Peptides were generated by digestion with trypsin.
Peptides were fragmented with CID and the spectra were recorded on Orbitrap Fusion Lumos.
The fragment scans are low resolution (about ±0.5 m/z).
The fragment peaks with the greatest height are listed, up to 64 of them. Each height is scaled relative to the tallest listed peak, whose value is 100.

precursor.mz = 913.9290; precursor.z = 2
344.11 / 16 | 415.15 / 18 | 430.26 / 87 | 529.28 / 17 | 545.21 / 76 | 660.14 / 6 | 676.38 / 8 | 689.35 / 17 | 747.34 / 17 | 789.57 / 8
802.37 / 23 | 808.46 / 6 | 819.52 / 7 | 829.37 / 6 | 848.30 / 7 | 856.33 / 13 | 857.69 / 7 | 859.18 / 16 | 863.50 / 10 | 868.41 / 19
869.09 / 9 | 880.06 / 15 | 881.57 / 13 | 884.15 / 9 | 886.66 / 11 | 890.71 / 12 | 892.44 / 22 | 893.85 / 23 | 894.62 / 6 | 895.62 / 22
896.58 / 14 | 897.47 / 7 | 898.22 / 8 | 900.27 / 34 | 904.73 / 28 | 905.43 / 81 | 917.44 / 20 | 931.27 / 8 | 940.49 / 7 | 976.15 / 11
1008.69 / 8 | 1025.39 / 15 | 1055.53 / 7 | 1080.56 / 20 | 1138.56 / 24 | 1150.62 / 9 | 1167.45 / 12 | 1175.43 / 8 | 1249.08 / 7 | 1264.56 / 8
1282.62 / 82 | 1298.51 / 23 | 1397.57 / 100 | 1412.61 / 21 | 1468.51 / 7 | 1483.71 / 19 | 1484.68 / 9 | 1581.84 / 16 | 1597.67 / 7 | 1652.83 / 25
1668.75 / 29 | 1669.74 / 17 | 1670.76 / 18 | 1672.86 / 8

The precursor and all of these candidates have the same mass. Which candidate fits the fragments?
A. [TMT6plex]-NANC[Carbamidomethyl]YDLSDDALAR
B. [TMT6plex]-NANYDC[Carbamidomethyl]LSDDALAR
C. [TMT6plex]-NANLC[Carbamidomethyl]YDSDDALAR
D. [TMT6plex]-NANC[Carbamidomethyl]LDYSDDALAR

Candidate D, [TMT6plex]-NANC[Carbamidomethyl]LDYSDDALAR. Matching the b and y ions to the spectrum gives 19 for A, 17 for B, 19 for C and 22 for D.

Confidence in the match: almost certain
Fragment matches:
1397.57	b10
430.26	y4
1282.62	b9
545.21	y5
900.27	b6-17
904.73	prec-18^2+
1652.83	b13
1138.56	y10
1298.51	y11
802.37	b5
892.44	y8-18
1412.61	y12
917.44	b6
1080.56	b7
1483.71	y13
415.15	b2
747.34	y7
529.28	b3
689.35	b4
1581.84	b12
344.11	b1
1025.39	y9
1167.45	b8
1484.68	y13 iso1
1264.56	b9-18
1468.51	b11